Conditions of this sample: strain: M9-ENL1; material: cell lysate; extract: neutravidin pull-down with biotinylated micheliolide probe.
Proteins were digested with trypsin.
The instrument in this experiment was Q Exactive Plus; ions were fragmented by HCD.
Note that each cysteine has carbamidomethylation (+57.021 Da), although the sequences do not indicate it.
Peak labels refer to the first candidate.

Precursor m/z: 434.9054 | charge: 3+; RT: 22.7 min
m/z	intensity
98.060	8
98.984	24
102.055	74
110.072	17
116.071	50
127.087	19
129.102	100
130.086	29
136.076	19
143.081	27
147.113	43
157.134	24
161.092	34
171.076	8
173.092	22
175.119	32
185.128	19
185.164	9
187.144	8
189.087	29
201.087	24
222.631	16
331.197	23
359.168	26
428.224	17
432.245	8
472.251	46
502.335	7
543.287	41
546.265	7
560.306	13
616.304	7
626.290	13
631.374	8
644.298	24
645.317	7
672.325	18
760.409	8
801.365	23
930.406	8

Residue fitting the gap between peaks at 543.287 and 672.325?
The residue mass of glutamate (E) is 129.043, which matches the gap of 129.038.

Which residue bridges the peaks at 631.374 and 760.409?
The observed gap, 129.035, agrees with the residue mass of glutamate (E), 129.043.

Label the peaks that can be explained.
147.113 y1 +K, 502.335 y4 +NLK, 631.374 y5 +E, 760.409 y6 +E, 359.168 b3 +SRD, 472.251 b4 +L, 543.287 b5 +A, 672.325 b6 +E, 801.365 b7 +E, 129.102 y1-H2O, 130.086 y1-NH3, 102.055 immonium E

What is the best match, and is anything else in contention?
SRDLAEENLKK
Match probability: 0.99

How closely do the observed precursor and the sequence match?
The calculated m/z equals 434.9053; accordingly, the error equals +0.3 ppm.

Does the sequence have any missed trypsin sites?
Yes; the enzyme missed 2, after R2 and K10.

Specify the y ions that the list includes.
y1, y4, y5 and y6.